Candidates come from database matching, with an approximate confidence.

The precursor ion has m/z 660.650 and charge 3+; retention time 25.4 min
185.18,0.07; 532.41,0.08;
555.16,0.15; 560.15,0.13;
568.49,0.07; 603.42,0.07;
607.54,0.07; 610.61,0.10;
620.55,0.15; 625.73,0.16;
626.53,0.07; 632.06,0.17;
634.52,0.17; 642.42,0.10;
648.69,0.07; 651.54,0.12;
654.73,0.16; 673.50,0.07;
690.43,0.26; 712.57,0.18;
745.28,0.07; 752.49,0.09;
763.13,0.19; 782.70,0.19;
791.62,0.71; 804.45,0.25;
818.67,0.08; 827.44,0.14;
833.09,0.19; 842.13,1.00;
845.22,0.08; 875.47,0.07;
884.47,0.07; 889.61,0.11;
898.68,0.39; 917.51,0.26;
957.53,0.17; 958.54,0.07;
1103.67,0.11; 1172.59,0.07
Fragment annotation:
* 185.18 = b2
* 555.16 = y10^2+
* 560.15 = b16^3+
* 568.49 = b11-18^2+
* 603.42 = y11-18^2+
* 632.06 = y18^3+
* 654.73 = parent-18^3+
* 673.50 = y7-17
* 690.43 = y7
* 712.57 = y13^2+
* 763.13 = y14^2+
* 791.62 = y15^2+
* 827.44 = y8
* 833.09 = y16-18^2+
* 842.13 = y16^2+
* 889.61 = y17-18^2+
* 898.68 = y17^2+
Possible peptides:
1. SPLTGTVTDSH(cam)HGGWSGAR | 20%
2. SPLTGTVTDSHH(cam)GGWSGAR | 15%
3. something unlisted | 65%
Same sequence; the site is what is uncertain.

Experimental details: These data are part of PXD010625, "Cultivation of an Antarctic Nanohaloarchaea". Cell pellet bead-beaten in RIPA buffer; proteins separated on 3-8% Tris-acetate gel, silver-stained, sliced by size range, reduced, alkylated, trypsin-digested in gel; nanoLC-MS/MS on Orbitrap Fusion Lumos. The sample: run type: fraction series; organism: Candidatus Nanohaloarchaeum antarcticus with Halorubrum lacusprofundi (enrichment co-culture); material: cells (whole cell protein extract); extract: SDS-PAGE gel slice, in-gel trypsin digest; fraction: gel slice 52-95 kDa. The proteins underwent trypsin digestion. The instrument was Orbitrap Fusion Lumos. The fragment scans are low resolution (about ±0.5 m/z).